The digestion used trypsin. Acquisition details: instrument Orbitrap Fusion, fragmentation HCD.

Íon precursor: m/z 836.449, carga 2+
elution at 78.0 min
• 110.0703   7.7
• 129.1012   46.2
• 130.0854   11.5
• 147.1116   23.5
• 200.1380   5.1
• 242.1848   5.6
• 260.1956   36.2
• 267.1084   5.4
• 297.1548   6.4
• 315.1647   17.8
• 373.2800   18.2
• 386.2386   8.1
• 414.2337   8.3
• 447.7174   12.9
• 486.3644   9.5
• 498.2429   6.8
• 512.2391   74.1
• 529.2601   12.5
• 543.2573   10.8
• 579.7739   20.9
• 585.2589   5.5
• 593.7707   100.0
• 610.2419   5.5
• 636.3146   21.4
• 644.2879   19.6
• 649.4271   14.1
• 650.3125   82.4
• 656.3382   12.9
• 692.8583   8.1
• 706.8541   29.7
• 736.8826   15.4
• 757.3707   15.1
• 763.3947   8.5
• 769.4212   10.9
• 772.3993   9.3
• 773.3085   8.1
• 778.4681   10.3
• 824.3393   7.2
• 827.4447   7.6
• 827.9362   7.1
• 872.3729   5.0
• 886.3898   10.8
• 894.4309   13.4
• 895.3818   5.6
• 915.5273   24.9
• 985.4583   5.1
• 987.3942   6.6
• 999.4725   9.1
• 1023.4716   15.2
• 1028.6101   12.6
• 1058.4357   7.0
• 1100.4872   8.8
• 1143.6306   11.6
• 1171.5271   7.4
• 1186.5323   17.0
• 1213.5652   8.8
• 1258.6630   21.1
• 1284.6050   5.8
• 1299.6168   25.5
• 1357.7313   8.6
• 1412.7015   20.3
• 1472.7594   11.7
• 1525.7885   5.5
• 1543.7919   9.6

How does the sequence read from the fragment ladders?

At charge 2+, a precursor m/z of 836.449 gives a neutral mass of 1670.883 Da.

We read the y series from the C-terminus, starting from water plus a proton (19.018):
y1 147.1116: +128.0938 = K
y2 260.1956: +113.0840 = L/I
y3 373.2800: +113.0844 = L/I
y4 486.3644: +113.0844 = L/I
y5 649.4271: +163.0627 = Y
y6 778.4681: +129.0410 = E
y7 915.5273: +137.0592 = H
y8 1028.6101: +113.0828 = L/I
y9 1143.6306: +115.0205 = D
y10 1258.6630: +115.0324 = D
y11 1357.7313: +99.0683 = V
y12 1472.7594: +115.0281 = D
y13 1543.7919: +71.0325 = A
MH+ minus the last y ion: 128.10 = K

b-ion ladder, read starting at the N-terminus, from a single proton (1.007):
b2 200.1380: +199.1307 = a gap (could be A + K, in either order)
b3 315.1647: +115.0267 = D
b4 414.2337: +99.0690 = V
b5 529.2601: +115.0264 = D
b6 644.2879: +115.0278 = D
b7 757.3707: +113.0828 = L/I
b8 894.4309: +137.0602 = H
b9 1023.4716: +129.0407 = E
b10 1186.5323: +163.0607 = Y
b11 1299.6168: +113.0845 = L/I
b12 1412.7015: +113.0847 = L/I
b13 1525.7885: +113.0870 = L/I
Going from the last b ion to the whole peptide (MH+ minus water): 128.09 = K

The matched peptide is KADVDDIHEYLLLK, calculated mass 1670.888 Da. These steps cannot tell L from I.

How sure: secure
Fragment annotation:
y1 147.1116
y2 260.1956
y3 373.2800
y4 486.3644
y5 649.4271
y6 778.4681
y7 915.5273
y8 1028.6101
y9 1143.6306
y10 1258.6630
y11 1357.7313
y12 1472.7594
y12^2 736.8826
y13 1543.7919
y13^2 772.3993
b2 200.1380
b3 315.1647
b4 414.2337
b5 529.2601
b6 644.2879
b7 757.3707
b8 894.4309
b8^2 447.7174
b9 1023.4716
b9^2 512.2391
b10 1186.5323
b10^2 593.7707
b11 1299.6168
b11^2 650.3125
b12 1412.7015
b12^2 706.8541
b13 1525.7885
b13^2 763.3947
y1-H2O 129.1012
y1-NH3 130.0854
y2-H2O 242.1848
b3-H2O 297.1548
b10-NH3^2 585.2589
a4 386.2386
parent-H2O^2 827.4447
parent-NH3^2 827.9362
int. HE 267.1084
int. IHEY 543.2573
immonium H 110.0703